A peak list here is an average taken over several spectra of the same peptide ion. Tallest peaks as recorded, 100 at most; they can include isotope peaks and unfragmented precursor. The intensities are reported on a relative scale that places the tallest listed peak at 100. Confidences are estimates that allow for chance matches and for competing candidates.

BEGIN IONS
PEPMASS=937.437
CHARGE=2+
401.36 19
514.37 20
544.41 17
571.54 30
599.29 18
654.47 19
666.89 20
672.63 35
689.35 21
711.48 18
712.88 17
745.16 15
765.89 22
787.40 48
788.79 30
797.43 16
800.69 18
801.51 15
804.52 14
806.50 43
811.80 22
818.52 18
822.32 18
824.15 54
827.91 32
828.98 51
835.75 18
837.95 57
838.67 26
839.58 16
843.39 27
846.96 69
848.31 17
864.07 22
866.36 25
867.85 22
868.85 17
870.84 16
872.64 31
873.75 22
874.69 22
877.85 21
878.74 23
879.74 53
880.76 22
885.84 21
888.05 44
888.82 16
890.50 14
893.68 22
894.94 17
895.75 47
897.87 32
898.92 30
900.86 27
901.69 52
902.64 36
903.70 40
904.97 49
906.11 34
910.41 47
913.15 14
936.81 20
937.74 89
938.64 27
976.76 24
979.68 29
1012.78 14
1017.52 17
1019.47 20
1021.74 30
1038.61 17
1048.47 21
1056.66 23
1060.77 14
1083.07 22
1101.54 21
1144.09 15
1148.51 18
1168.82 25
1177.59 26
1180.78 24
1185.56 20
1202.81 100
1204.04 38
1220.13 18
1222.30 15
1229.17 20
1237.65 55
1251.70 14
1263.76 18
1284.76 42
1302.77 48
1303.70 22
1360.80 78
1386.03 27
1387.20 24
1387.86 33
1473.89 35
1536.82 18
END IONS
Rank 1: DWVLGTPEGTFVSM[Oxidation]GVY
Confidence: 0.99
Molecular formula: C86H124N18O27S
Protein: Malate dehydrogenase 1, cytoplasmic (MDH1, P93819)
Location: 257-273
Taxon: Arabidopsis thaliana
Peak assignments:
b3	401.36
b4	514.37
b5	571.54
b6-H2O	654.47
b6	672.63
y7	818.52
y9	976.76
b10-H2O	1038.61
b10	1056.66
y11	1202.81
b12	1302.77
y13	1360.80
y14	1473.89
b14	1536.82

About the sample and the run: Sample species: Arabidopsis thaliana. Fragmentation type: CID. Fragment masses are of low resolution, good to about 0.5 m/z.